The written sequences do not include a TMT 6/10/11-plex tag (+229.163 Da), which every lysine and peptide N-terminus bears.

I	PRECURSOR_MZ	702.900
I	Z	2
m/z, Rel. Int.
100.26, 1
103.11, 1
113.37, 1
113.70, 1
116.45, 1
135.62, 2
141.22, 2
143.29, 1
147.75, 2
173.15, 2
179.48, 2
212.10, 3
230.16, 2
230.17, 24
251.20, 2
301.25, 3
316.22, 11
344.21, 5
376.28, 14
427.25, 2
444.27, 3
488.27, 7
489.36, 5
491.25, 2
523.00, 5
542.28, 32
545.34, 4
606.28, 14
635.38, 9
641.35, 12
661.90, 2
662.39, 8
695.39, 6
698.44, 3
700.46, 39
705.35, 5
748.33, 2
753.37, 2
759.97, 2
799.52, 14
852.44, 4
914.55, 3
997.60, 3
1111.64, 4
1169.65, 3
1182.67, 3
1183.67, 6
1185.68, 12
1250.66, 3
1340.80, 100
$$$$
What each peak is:
376.28  y1 +K
489.36  y2 +I
700.46  y4 +PN
799.52  y5 +V
914.55  y6 +D
344.21  b1 +N
491.25  b2 +M(ox)
606.28  b3 +D
705.35  b4 +V
427.25  b2-CH4SO
542.28  b3-CH4SO
641.35  b4-CH4SO
852.44  b6-CH4SO
316.22  a1
230.17  tag ion
Candidates: {"NM(ox)DVPNIK": 0.99}
Molecular formula: C55[13C]8H107N13[15N]2O18S | Explained intensity: 47% | Backbone bonds with an ion: 6 of 7 | Residues whose order the peaks leave open: P5-N6

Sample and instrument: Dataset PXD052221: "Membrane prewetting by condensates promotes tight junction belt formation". Origin (species): Canis lupus familiaris. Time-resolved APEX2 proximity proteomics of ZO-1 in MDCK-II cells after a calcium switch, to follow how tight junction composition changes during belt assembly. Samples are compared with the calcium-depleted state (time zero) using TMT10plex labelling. Sample conditions: strain: MDCK-II. Proteins were subjected to digestion with trypsin. Spectra from Orbitrap Fusion Lumos.